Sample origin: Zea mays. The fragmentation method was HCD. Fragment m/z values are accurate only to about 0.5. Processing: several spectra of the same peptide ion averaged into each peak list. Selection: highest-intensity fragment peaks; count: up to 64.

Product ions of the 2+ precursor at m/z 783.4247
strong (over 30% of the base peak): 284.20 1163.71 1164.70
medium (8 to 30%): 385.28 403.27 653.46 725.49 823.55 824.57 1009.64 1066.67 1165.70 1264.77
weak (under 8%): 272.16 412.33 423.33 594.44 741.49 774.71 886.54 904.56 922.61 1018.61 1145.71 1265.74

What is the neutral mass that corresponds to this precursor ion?
A neutral mass of 1564.835 Da follows from (m/z − 1.00728) × 2.

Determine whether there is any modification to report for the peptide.
The answer is no.

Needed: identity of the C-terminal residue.
K, lysine.

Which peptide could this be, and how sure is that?
* TSLTPGSVVATEYLK	99%

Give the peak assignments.
423.33: y3; 653.46: y5; 823.55: y7; 412.33: y7(2+); 922.61: y8; 1009.64: y9; 1066.67: y10; 1163.71: y11; 1264.77: y12; 403.27: b4; 904.56: y8-18; 1145.71: y11-18; 284.20: b3-18; 385.28: b4-18; 725.49: b8-18; 774.71: precursor-18(2+); 1164.70: y11 M+1; 1265.74: y12 M+1

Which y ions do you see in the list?
y3, y5, y7, y8, y9, y10, y11 and y12.

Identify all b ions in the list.
b4.

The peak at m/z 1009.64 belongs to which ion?
m/z 1009.64 corresponds to y9, i.e. the last 9 residues (SVVATEYLK), charge 1+.